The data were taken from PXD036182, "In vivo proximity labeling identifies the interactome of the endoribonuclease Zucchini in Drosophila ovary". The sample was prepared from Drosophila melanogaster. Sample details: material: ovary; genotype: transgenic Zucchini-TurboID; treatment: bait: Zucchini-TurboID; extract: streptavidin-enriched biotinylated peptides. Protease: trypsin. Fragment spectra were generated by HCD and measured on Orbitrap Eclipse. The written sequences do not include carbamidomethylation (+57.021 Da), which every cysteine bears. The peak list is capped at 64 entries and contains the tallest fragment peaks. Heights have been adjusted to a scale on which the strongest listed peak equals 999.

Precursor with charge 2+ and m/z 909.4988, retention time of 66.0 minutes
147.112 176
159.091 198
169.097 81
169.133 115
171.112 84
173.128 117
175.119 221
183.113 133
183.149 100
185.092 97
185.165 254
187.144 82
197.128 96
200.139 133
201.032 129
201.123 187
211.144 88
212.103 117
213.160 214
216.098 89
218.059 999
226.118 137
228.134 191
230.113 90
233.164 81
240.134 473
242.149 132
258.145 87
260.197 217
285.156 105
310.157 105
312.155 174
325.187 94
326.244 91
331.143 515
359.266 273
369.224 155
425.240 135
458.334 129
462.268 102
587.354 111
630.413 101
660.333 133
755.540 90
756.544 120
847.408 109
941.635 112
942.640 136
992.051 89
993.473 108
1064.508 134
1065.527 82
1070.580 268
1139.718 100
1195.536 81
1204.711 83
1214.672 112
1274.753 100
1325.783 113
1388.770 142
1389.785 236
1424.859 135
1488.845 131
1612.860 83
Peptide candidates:
1) GCIVDANM(+15.99)SVLALVVLK	99%
Formula: C79H140N20O24S2 | Calculated monoisotopic mass: 1816.9791 Da | Precursor error: +2.2 ppm | Intensity explained: 29%
Peak identities: 147.112 (y1+); 260.197 (y2+); 359.266 (y3+); 458.334 (y4+); 755.540 (y7+); 941.635 (y9+); 1388.770 (y13+); 218.059 (b2+); 331.143 (b3+); 1389.785 (y13+ 13C)